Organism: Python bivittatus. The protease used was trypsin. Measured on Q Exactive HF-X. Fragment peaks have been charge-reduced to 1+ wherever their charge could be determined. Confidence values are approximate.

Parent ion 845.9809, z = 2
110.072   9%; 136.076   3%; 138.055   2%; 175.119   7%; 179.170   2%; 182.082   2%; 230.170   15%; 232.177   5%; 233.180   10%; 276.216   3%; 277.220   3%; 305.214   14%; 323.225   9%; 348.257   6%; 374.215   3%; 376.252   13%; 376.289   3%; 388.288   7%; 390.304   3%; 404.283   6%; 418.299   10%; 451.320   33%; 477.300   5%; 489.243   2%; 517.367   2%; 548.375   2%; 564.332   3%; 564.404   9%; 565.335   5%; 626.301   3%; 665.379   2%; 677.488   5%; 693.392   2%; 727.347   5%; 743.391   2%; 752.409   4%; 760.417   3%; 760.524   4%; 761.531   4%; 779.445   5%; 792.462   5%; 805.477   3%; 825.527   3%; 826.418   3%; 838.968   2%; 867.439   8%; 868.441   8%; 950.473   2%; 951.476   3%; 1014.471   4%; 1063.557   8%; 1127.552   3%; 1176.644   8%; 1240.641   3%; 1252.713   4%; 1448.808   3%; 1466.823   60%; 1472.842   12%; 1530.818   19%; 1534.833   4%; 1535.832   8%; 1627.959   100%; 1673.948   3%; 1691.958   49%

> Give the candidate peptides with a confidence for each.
{"(tmtpro)-ATSTSDM(ox)LLK(tmtpro)": 0.99}

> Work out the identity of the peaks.
451.320 = y1 | 564.404 = y2 | 677.488 = y3 | 376.252 = b1 | 477.300 = b2 | 564.332 = b3 | 665.379 = b4 | 752.409 = b5 | 867.439 = b6 | 1014.471 = b7 | 1127.552 = b8 | 1240.641 = b9 | 760.524 = y4-CH4SO | 950.473 = b7-CH4SO | 1063.557 = b8-CH4SO | 1176.644 = b9-CH4SO | 348.257 = a1 | 305.214 = tag ion | 868.441 = b6 isotope

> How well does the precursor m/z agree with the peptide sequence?
From the calculated m/z, 845.9807, an error of +0.3 ppm follows.

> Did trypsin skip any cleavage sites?
None present.